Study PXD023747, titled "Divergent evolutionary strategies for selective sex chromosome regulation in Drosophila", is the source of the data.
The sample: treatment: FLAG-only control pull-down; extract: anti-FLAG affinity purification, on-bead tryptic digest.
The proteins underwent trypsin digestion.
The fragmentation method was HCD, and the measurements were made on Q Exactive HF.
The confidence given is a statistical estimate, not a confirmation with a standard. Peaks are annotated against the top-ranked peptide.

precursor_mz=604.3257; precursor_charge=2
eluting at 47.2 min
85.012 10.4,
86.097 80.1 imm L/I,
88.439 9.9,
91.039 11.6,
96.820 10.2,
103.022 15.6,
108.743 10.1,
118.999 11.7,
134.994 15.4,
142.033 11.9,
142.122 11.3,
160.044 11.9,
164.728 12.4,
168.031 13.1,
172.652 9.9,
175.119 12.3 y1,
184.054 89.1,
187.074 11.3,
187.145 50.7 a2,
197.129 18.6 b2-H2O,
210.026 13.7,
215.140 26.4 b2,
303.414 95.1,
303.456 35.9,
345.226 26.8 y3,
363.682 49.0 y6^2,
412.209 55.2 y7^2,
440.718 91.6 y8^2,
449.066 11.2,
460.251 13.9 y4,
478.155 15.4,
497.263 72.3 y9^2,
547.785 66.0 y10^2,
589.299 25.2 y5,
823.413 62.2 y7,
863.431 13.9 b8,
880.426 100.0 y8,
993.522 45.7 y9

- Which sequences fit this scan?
  ITLGPHEDVAR (confident, 99%)

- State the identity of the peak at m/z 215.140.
  The peak at m/z 215.140 belongs to b2, i.e. the first 2 residues (IT), charge 1+.

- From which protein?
  Serine-rich adhesin for platelets (Dvir\GJ22644, B4LZT5), residues 762 to 772.